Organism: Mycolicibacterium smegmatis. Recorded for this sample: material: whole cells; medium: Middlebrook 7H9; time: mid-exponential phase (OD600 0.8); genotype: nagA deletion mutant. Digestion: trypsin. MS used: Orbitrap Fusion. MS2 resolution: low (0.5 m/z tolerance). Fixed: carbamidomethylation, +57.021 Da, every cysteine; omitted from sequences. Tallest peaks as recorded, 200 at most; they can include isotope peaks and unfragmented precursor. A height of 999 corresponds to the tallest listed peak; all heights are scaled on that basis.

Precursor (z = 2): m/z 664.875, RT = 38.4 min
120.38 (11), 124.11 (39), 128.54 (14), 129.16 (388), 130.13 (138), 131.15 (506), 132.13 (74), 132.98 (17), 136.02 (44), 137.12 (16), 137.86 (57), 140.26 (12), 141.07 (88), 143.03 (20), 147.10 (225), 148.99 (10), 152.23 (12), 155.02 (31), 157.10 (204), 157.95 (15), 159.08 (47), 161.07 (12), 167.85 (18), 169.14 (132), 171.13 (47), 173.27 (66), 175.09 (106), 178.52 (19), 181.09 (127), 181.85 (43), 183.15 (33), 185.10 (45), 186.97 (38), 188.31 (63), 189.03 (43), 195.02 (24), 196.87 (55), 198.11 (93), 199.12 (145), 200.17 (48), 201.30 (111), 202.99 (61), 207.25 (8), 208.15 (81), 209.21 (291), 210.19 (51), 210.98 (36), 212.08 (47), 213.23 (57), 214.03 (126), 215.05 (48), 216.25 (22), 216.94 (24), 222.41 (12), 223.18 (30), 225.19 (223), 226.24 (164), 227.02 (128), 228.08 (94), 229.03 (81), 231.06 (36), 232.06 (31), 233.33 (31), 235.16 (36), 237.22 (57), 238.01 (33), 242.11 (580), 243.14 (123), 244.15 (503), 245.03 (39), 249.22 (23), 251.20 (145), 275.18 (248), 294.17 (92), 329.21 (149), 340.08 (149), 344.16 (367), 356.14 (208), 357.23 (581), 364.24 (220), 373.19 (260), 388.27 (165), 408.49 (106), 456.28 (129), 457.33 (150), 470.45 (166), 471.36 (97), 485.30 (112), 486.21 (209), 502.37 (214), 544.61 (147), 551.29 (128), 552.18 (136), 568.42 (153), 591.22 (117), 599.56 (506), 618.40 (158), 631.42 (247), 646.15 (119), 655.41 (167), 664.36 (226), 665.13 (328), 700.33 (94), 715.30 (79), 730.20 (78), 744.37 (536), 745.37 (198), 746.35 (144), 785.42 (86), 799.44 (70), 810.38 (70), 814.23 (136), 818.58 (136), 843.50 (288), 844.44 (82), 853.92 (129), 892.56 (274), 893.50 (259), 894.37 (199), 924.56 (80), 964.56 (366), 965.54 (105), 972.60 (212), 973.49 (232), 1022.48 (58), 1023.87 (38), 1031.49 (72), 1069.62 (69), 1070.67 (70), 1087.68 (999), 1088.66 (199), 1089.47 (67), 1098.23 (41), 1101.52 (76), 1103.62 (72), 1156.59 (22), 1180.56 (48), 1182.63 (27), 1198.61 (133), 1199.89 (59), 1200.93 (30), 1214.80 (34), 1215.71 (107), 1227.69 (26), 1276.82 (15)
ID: IQDEVLENLKK - 99%
Mods: none
Calculated mass: 1327.7347 Da
Matched intensity: 38%
Protein: KanY protein (MSMEI_6117, I7FUI2)
Protein positions: 131-141
Species: Mycolicibacterium smegmatis
Precursor neutral mass: 1327.735 Da
Assigned peaks: 147.10 = y1 | 275.18 = y2 | 388.27 = y3 | 502.37 = y4 | 631.42 = y5 | 744.37 = y6 | 843.50 = y7 | 972.60 = y8 | 1087.68 = y9 | 1215.71 = y10 | 242.11 = b2 | 357.23 = b3 | 486.21 = b4 | 1182.63 = b10 | 129.16 = y1-H2O | 485.30 = y4-NH3 | 1069.62 = y9-H2O | 1070.67 = y9-NH3 | 1198.61 = y10-NH3 | 599.56 = y10-H2O++ | 225.19 = b2-NH3 | 340.08 = b3-NH3 | 810.38 = b7-NH3 | 329.21 = a3 | 799.44 = a7 | 745.37 = y6 isotope | 844.44 = y7 isotope | 1088.66 = y9 isotope